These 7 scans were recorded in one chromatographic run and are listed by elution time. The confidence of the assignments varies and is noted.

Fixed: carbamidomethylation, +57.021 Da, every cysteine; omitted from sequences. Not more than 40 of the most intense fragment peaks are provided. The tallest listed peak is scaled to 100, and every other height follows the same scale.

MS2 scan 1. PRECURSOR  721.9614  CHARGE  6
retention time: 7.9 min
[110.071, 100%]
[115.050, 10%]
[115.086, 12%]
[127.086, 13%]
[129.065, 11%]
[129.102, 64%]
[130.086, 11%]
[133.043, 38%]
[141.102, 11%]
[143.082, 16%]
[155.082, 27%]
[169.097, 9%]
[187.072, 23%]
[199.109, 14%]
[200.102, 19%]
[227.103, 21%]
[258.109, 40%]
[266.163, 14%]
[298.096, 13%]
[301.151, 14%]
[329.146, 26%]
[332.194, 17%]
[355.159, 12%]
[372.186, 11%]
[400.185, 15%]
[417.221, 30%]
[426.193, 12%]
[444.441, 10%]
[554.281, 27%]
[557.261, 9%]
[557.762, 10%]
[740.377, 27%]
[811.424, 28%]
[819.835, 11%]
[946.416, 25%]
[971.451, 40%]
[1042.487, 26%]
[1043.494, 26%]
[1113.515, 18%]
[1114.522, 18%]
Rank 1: GGPECKDDCPPAAHCQDDCHKPGVGPGHCKDECHEGQK [low]
Fragment ions:
[110.071, 100%] (immonium H)
[115.050, 10%] (b2)
[115.086, 12%] (?)
[127.086, 13%] (?)
[129.065, 11%] (?)
[129.102, 64%] (y1-H2O)
[130.086, 11%] (y1-NH3)
[133.043, 38%] (immonium C(cam))
[141.102, 11%] (?)
[143.082, 16%] (?)
[155.082, 27%] (?)
[169.097, 9%] (?)
[187.072, 23%] (?)
[199.109, 14%] (?)
[200.102, 19%] (y5^3+)
[227.103, 21%] (?)
[258.109, 40%] (?)
[266.163, 14%] (?)
[298.096, 13%] (?)
[301.151, 14%] (?)
[329.146, 26%] (?)
[332.194, 17%] (y3)
[355.159, 12%] (?)
[372.186, 11%] (?)
[400.185, 15%] (?)
[417.221, 30%] (?)
[426.193, 12%] (internal CHK)
[444.441, 10%] (?)
[554.281, 27%] (?)
[557.261, 9%] (?)
[557.762, 10%] (?)
[740.377, 27%] (?)
[811.424, 28%] (?)
[819.835, 11%] (y14^2+)
[946.416, 25%] (y17^2+)
[971.451, 40%] (?)
[1042.487, 26%] (?)
[1043.494, 26%] (?)
[1113.515, 18%] (?)
[1114.522, 18%] (?)

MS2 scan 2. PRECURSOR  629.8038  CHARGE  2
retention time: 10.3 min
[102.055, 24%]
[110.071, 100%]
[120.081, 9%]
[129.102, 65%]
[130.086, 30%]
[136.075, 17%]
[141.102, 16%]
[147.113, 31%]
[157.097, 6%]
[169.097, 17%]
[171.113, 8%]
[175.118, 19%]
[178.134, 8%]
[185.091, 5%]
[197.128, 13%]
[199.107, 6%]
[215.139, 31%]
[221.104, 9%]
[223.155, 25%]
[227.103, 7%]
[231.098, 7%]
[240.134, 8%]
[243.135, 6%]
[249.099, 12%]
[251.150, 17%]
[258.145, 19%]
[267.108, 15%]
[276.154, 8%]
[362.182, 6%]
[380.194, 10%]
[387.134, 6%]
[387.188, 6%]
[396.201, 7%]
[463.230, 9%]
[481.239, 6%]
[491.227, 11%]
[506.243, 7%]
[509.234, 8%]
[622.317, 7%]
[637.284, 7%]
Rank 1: ELEHLMTEEK [high]
Formula: C53H87N13O20S
Calculated monoisotopic mass: 1257.5911 Da
Error: +1.5 ppm
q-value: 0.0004
Fragment ions:
[102.055, 24%] (a1)
[110.071, 100%] (immonium H)
[120.081, 9%] (?)
[129.102, 65%] (y1-H2O)
[130.086, 30%] (y1-NH3)
[136.075, 17%] (?)
[141.102, 16%] (?)
[147.113, 31%] (y1)
[157.097, 6%] (?)
[169.097, 17%] (?)
[171.113, 8%] (?)
[175.118, 19%] (?)
[178.134, 8%] (?)
[185.091, 5%] (?)
[197.128, 13%] (?)
[199.107, 6%] (?)
[215.139, 31%] (a2)
[221.104, 9%] (?)
[223.155, 25%] (internal HL-CO)
[227.103, 7%] (?)
[231.098, 7%] (internal TE)
[240.134, 8%] (?)
[243.135, 6%] (b2)
[249.099, 12%] (internal EH-H2O)
[251.150, 17%] (internal HL)
[258.145, 19%] (y2-H2O)
[267.108, 15%] (internal EH)
[276.154, 8%] (y2)
[362.182, 6%] (internal LEH-H2O)
[380.194, 10%] (internal LEH)
[387.134, 6%] (?)
[387.188, 6%] (y3-H2O)
[396.201, 7%] (?)
[463.230, 9%] (?)
[481.239, 6%] (a4)
[491.227, 11%] (b4-H2O)
[506.243, 7%] (y4)
[509.234, 8%] (b4)
[622.317, 7%] (b5)
[637.284, 7%] (y5)

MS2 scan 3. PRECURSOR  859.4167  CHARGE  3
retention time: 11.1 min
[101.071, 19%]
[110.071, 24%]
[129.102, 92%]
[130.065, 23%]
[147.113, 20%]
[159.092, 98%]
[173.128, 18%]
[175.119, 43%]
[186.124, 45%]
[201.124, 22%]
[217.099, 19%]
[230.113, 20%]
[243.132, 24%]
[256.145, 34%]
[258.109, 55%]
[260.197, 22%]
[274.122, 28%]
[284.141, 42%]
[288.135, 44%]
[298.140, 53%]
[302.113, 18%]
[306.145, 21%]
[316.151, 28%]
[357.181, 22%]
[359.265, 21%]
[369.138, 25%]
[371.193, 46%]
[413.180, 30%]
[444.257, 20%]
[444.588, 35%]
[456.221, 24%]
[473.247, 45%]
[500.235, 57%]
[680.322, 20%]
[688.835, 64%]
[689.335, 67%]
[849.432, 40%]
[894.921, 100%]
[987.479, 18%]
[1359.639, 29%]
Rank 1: VTDWTGKPWEPGCGRPAAHPNSR [fairly high]
Formula: C112H166N36O33S
Calculated monoisotopic mass: 2575.2139 Da
Error: +5.6 ppm
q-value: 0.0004
Fragment ions:
[101.071, 19%] (?)
[110.071, 24%] (immonium H)
[129.102, 92%] (?)
[130.065, 23%] (?)
[147.113, 20%] (?)
[159.092, 98%] (immonium W)
[173.128, 18%] (a2)
[175.119, 43%] (y1)
[186.124, 45%] (internal GK)
[201.124, 22%] (b2)
[217.099, 19%] (?)
[230.113, 20%] (?)
[243.132, 24%] (?)
[256.145, 34%] (internal PW-CO)
[258.109, 55%] (?)
[260.197, 22%] (?)
[274.122, 28%] (?)
[284.141, 42%] (internal PW)
[288.135, 44%] (internal WT)
[298.140, 53%] (b3-H2O)
[302.113, 18%] (internal DW)
[306.145, 21%] (?)
[316.151, 28%] (b3)
[357.181, 22%] (?)
[359.265, 21%] (?)
[369.138, 25%] (?)
[371.193, 46%] (?)
[413.180, 30%] (internal PWE)
[444.257, 20%] (?)
[444.588, 35%] (?)
[456.221, 24%] (y4-NH3)
[473.247, 45%] (y4)
[500.235, 57%] (?)
[680.322, 20%] (y13-NH3^2+)
[688.835, 64%] (y13^2+)
[689.335, 67%] (y13^2+ 13C)
[849.432, 40%] (y8)
[894.921, 100%] (y16^2+)
[987.479, 18%] (y18^2+)
[1359.639, 29%] (y13-NH3)

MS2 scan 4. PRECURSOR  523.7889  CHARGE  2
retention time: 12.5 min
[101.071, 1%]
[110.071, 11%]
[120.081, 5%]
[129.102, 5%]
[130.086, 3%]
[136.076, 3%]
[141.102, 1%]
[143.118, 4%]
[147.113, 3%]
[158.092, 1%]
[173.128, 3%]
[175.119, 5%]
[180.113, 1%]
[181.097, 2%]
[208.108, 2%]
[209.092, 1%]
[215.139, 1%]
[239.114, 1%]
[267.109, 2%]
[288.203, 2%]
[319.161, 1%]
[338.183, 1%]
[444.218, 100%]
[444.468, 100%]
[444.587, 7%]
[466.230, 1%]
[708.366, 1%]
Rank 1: QPIQYELR [fairly high]
Formula: C47H75N13O14
Calculated monoisotopic mass: 1045.5556 Da
Error: +7.3 ppm
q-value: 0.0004
Fragment ions:
[101.071, 1%] (a1)
[110.071, 11%] (?)
[120.081, 5%] (?)
[129.102, 5%] (?)
[130.086, 3%] (?)
[136.076, 3%] (immonium Y)
[141.102, 1%] (?)
[143.118, 4%] (?)
[147.113, 3%] (?)
[158.092, 1%] (y1-NH3)
[173.128, 3%] (?)
[175.119, 5%] (y1)
[180.113, 1%] (?)
[181.097, 2%] (?)
[208.108, 2%] (b2-H2O)
[209.092, 1%] (b2-NH3)
[215.139, 1%] (?)
[239.114, 1%] (?)
[267.109, 2%] (?)
[288.203, 2%] (y2)
[319.161, 1%] (?)
[338.183, 1%] (?)
[444.218, 100%] (?)
[444.468, 100%] (?)
[444.587, 7%] (?)
[466.230, 1%] (?)
[708.366, 1%] (y5)

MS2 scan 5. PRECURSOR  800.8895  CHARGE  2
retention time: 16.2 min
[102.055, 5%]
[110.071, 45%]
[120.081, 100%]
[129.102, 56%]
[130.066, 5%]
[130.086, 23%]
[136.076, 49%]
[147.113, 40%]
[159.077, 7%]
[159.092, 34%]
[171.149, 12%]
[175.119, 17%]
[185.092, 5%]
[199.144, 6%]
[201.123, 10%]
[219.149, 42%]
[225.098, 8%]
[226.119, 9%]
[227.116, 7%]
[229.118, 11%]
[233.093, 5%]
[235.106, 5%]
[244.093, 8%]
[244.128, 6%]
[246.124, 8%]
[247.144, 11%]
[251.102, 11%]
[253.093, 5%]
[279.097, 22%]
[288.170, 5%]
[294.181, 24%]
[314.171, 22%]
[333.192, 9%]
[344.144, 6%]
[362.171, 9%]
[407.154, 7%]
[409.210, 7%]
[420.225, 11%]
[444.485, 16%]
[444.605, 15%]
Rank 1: FVDADKNEYVSWK [fairly high]
Formula: C74H105N17O23
Calculated monoisotopic mass: 1599.7569 Da
Error: +4.7 ppm
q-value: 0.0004
Fragment ions:
[102.055, 5%] (immonium E)
[110.071, 45%] (?)
[120.081, 100%] (immonium F)
[129.102, 56%] (y1-H2O)
[130.066, 5%] (?)
[130.086, 23%] (y1-NH3)
[136.076, 49%] (immonium Y)
[147.113, 40%] (y1)
[159.077, 7%] (?)
[159.092, 34%] (immonium W)
[171.149, 12%] (?)
[175.119, 17%] (?)
[185.092, 5%] (?)
[199.144, 6%] (?)
[201.123, 10%] (?)
[219.149, 42%] (a2)
[225.098, 8%] (?)
[226.119, 9%] (?)
[227.116, 7%] (?)
[229.118, 11%] (?)
[233.093, 5%] (?)
[235.106, 5%] (?)
[244.093, 8%] (internal NE)
[244.128, 6%] (internal DK)
[246.124, 8%] (?)
[247.144, 11%] (b2)
[251.102, 11%] (?)
[253.093, 5%] (?)
[279.097, 22%] (?)
[288.170, 5%] (?)
[294.181, 24%] (?)
[314.171, 22%] (?)
[333.192, 9%] (y2)
[344.144, 6%] (?)
[362.171, 9%] (b3)
[407.154, 7%] (internal NEY)
[409.210, 7%] (?)
[420.225, 11%] (y3)
[444.485, 16%] (?)
[444.605, 15%] (?)

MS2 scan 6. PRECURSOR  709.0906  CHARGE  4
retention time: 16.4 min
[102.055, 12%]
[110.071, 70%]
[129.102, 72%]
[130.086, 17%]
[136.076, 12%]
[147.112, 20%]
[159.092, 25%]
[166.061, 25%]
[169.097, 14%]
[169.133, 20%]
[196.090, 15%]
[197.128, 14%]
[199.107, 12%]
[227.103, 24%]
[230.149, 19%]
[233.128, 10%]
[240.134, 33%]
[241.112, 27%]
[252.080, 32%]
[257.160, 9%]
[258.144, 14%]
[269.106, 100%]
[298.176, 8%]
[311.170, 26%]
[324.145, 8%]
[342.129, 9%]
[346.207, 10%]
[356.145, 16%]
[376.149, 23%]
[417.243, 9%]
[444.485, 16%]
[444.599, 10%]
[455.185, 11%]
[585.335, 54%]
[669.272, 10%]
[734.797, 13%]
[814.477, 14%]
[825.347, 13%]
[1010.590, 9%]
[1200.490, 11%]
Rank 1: MHWDGTLDHPYDPEEPVTKPAAAQK [fairly high]
Formula: C126H185N33O40S
Calculated monoisotopic mass: 2832.3177 Da
Error: +5.5 ppm
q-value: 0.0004
Fragment ions:
[102.055, 12%] (immonium E)
[110.071, 70%] (immonium H)
[129.102, 72%] (y1-H2O)
[130.086, 17%] (y1-NH3)
[136.076, 12%] (immonium Y)
[147.112, 20%] (y1)
[159.092, 25%] (immonium W)
[166.061, 25%] (?)
[169.097, 14%] (internal PA)
[169.133, 20%] (internal PV-CO)
[196.090, 15%] (?)
[197.128, 14%] (internal PV)
[199.107, 12%] (internal PE-CO)
[227.103, 24%] (internal PE)
[230.149, 19%] (internal TK)
[233.128, 10%] (?)
[240.134, 33%] (internal PAA)
[241.112, 27%] (a2)
[252.080, 32%] (?)
[257.160, 9%] (y2-H2O)
[258.144, 14%] (y2-NH3)
[269.106, 100%] (b2)
[298.176, 8%] (internal PVT)
[311.170, 26%] (internal PAAA)
[324.145, 8%] (internal HW)
[342.129, 9%] (internal DPE)
[346.207, 10%] (y3)
[356.145, 16%] (internal PEE)
[376.149, 23%] (internal PYD)
[417.243, 9%] (y4)
[444.485, 16%] (?)
[444.599, 10%] (?)
[455.185, 11%] (b3)
[585.335, 54%] (y6)
[669.272, 10%] (?)
[734.797, 13%] (b12^2+)
[814.477, 14%] (y8)
[825.347, 13%] (?)
[1010.590, 9%] (y10)
[1200.490, 11%] (?)

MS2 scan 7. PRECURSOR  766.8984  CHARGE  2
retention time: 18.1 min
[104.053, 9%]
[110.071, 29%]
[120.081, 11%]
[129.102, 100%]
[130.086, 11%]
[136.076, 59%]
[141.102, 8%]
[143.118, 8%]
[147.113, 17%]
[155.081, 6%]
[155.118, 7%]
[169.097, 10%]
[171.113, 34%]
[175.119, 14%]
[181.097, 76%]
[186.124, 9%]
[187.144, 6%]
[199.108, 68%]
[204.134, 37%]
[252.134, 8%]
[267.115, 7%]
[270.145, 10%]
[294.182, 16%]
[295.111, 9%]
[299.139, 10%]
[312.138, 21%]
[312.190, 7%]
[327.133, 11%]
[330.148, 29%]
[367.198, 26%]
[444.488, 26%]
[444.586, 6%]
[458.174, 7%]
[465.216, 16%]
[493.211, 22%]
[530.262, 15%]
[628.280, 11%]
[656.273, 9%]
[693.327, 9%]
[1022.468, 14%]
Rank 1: KAPTIPTMYYYGK [high]
Formula: C73H109N15O19S
Calculated monoisotopic mass: 1531.7745 Da
Error: +5.1 ppm
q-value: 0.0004
Fragment ions:
[104.053, 9%] (immonium M)
[110.071, 29%] (?)
[120.081, 11%] (?)
[129.102, 100%] (y1-H2O)
[130.086, 11%] (y1-NH3)
[136.076, 59%] (immonium Y)
[141.102, 8%] (?)
[143.118, 8%] (?)
[147.113, 17%] (y1)
[155.081, 6%] (?)
[155.118, 7%] (?)
[169.097, 10%] (?)
[171.113, 34%] (?)
[175.119, 14%] (?)
[181.097, 76%] (?)
[186.124, 9%] (y2-H2O)
[187.144, 6%] (?)
[199.108, 68%] (?)
[204.134, 37%] (y2)
[252.134, 8%] (internal APT-H2O)
[267.115, 7%] (?)
[270.145, 10%] (internal APT)
[294.182, 16%] (internal PTI-H2O)
[295.111, 9%] (?)
[299.139, 10%] (?)
[312.138, 21%] (internal PTM-H2O)
[312.190, 7%] (internal PTI)
[327.133, 11%] (?)
[330.148, 29%] (internal PTM)
[367.198, 26%] (y3)
[444.488, 26%] (?)
[444.586, 6%] (?)
[458.174, 7%] (internal MYY)
[465.216, 16%] (?)
[493.211, 22%] (internal PTMY)
[530.262, 15%] (y4)
[628.280, 11%] (?)
[656.273, 9%] (internal PTMYY)
[693.327, 9%] (y5)
[1022.468, 14%] (y8)

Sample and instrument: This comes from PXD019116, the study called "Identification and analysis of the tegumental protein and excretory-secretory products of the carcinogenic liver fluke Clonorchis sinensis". The study's record names Rattus norvegicus and Clonorchis sinensis. Sample conditions: time: adult stage. Peptides were generated by digestion with trypsin. Instrument used: LTQ Orbitrap Elite.